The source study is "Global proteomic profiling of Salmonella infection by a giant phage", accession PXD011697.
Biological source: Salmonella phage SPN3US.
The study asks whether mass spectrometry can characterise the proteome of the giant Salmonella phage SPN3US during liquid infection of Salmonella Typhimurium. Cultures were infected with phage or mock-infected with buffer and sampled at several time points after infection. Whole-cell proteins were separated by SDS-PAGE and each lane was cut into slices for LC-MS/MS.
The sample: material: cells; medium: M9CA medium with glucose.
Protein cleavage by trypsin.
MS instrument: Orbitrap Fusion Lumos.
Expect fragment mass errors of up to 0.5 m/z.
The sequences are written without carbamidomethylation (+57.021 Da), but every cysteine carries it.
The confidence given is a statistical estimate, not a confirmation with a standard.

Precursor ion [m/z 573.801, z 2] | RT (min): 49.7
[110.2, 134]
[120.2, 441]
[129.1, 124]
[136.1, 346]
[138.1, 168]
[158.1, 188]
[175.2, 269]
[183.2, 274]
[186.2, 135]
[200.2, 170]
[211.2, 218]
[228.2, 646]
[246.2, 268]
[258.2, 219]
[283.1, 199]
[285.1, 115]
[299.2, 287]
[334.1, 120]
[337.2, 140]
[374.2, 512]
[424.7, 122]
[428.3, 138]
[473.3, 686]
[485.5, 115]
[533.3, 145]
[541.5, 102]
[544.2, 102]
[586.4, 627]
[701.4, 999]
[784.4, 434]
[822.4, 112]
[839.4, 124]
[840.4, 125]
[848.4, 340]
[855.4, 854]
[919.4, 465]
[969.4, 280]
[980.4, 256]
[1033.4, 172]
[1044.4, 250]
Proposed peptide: INAM(ox)DLVQAR
Assignment confidence: 99%
Modifications: oxidation on M4; Calculated mass: 1145.5863 Da; Matched intensity: 56%; Bond coverage: 9 of 9; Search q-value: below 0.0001; Source protein: Uncharacterized protein (SPN3US_0030, G5DEC3); Protein's organism: Salmonella phage; Neutral mass: 1145.587 Da
Identified fragments: y6 at 701.4 | y4 at 473.3 | b2 at 228.2 | y5 at 586.4 | y3 at 374.2 | y8 at 919.4 | y7 at 848.4 | b3 at 299.2 | y1 at 175.2 | y2 at 246.2 | b2-NH3 at 211.2 | y1-NH3 at 158.1 | y9 at 1033.4 | a2 at 200.2 | a5 at 533.3 | b4-H2O at 428.3 | y7++ at 424.7 | b5-NH3 at 544.2